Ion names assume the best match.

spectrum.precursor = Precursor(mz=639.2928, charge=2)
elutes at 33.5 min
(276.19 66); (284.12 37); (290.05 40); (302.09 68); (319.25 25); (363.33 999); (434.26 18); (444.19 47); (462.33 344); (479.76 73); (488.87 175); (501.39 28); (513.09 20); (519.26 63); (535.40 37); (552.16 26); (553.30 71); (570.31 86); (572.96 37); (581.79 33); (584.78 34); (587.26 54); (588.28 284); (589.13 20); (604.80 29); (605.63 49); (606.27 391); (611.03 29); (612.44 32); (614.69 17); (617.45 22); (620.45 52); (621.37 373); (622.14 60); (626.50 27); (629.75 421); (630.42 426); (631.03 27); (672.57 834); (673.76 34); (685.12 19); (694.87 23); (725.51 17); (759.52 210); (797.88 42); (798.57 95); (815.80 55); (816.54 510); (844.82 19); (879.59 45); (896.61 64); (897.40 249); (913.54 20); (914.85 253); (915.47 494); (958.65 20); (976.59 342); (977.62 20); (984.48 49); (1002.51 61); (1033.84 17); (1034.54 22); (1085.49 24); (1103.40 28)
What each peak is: 276.19 y2, 363.33 y3, 462.33 y4, 672.57 y6, 759.52 y7, 816.54 y8, 976.59 y9, 488.87 y9++, 553.30 y10++, 302.09 b3, 519.26 b5, 606.27 b6, 915.47 b9, 1002.51 b10, 1103.40 b11, 798.57 y8-H2O, 284.12 b3-H2O, 444.19 b4-H2O, 588.28 b6-H2O, 897.40 b9-H2O, 984.48 b10-H2O, 1085.49 b11-H2O, 630.42 precursor-H2O++, 589.13 b6-H2O 13C, 673.76 y6 13C, 977.62 y9 13C
Hits:
1. DGQ(deam)C(cam)GSPLVSTR	high, 99%
Mods: deamidation on Q3 and carbamidomethylation on C4
Molecular formula: C50H84N16O21S
Calculated mass: 1276.5718 Da
Mass error: -0.6 ppm
Matched intensity: 72%
Cleavages seen: 9 of 11
Precursor neutral mass: 1276.571 Da
Stretches of unproven order: D1-G2, P7-L8

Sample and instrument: Digestion enzyme: trypsin. Instrument: LTQ Orbitrap (fragmentation by CID). Fragment m/z values are accurate only to about 0.5.